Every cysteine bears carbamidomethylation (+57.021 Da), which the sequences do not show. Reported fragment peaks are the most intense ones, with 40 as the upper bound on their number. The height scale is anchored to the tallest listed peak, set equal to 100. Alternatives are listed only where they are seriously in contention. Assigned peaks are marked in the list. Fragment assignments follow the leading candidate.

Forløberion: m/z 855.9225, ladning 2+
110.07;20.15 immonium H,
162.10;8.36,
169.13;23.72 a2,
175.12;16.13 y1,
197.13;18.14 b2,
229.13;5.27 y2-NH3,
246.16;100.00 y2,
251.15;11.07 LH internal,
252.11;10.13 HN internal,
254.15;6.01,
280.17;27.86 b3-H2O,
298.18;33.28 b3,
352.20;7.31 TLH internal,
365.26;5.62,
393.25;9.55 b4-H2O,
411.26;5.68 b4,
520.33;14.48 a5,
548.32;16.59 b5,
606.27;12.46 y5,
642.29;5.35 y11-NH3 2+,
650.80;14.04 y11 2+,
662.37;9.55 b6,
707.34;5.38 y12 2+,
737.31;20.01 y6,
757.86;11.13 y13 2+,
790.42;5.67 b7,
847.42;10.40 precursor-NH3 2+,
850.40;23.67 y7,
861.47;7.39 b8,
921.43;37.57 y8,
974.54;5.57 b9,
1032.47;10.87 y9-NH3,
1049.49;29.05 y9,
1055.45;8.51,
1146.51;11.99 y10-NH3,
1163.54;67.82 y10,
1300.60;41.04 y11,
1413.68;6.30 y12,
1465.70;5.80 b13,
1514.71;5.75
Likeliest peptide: PVTLHNQALMNMDAR, probability 90%
Elemental formula: C71H119N23O22S2
Error: -2.2 ppm
Explained intensity: 95%
Cleavages seen: 11 of 14
Precursor neutral mass: 1709.830 Da

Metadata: Source organism: Homo sapiens. Fragmentation by HCD.